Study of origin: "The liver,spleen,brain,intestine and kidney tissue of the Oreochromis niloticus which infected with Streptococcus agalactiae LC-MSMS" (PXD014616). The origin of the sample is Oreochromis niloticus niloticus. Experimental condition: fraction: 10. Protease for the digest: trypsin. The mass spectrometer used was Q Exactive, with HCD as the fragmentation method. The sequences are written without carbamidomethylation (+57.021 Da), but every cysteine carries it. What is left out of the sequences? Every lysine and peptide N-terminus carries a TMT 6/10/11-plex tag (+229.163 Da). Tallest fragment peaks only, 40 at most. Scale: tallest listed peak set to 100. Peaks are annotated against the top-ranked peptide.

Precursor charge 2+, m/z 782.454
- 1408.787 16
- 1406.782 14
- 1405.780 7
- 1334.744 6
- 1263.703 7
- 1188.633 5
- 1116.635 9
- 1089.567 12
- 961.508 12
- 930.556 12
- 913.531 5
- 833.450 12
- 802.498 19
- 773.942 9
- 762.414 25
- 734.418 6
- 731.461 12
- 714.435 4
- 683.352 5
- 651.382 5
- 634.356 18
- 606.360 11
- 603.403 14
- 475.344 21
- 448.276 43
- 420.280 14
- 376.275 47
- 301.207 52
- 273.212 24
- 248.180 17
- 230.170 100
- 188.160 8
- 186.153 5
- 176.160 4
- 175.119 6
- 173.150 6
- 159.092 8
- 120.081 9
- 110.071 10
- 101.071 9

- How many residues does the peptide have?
  It contains 9 residues.

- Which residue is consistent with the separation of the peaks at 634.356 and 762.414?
  For a gap of 128.058, the match is glutamine (Q), with residue mass 128.059.

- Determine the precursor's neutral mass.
  1562.893 Da, i.e. (m/z − 1.00728) × 2.

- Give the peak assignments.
  m/z 376.28: y1
m/z 475.34: y2
m/z 603.40: y3
m/z 731.46: y4
m/z 802.50: y5
m/z 930.56: y6
m/z 1116.64: y7
m/z 1263.70: y8
m/z 301.21: b1
m/z 448.28: b2
m/z 634.36: b3
m/z 762.41: b4
m/z 833.45: b5
m/z 961.51: b6
m/z 1089.57: b7
m/z 1188.63: b8
m/z 714.44: y4-NH3
m/z 913.53: y6-NH3
m/z 273.21: a1
m/z 420.28: a2
m/z 606.36: a3
m/z 734.42: a4
m/z 773.94: precursor-NH3^2
m/z 101.07: imm. Q
m/z 120.08: imm. F
m/z 159.09: imm. W
m/z 230.17: tag ion

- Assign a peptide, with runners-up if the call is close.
  AFWQAQQVK (0.99)

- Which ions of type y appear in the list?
  y1, y2, y3, y4, y5, y6, y7 and y8.